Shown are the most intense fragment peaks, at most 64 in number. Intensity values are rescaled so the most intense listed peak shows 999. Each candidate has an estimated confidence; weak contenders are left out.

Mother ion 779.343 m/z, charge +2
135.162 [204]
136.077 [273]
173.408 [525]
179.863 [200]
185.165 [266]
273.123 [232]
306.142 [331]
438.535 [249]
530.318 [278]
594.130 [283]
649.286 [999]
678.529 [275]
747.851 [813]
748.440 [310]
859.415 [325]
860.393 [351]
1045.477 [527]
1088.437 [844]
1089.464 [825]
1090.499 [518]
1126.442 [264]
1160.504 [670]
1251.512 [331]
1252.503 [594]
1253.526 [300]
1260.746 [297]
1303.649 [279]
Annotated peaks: [(859.42, "y6"), (1045.48, "y8"), (1160.50, "y9"), (649.29, "y10^2+"), (136.08, "imm. Y")]
Best match: M(ox)LHDGETWFYSR
Estimated probability: 0.90
Competing matches: none
Modifications: oxidation on M1; Chemical formula: C70H96N18O21S; Monoisotopic mass: 1556.6718 Da; Explained intensity: 25%; Backbone bonds with an ion: 4 of 11; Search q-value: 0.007; Protein match: Phosphoribosyl-AMP cyclohydrolase (hisI, A0A0D8FRN6); Location: 44-55; Precursor neutral mass: 1556.671 Da

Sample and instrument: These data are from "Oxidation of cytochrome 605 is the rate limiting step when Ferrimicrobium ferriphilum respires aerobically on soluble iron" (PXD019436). The sample comes from Ferrimicrobium acidiphilum DSM 19497. Experimental condition: strain: DSM 19497; material: cells. Proteolysis: trypsin. The instrument in this experiment was Orbitrap Fusion; ions were fragmented by HCD.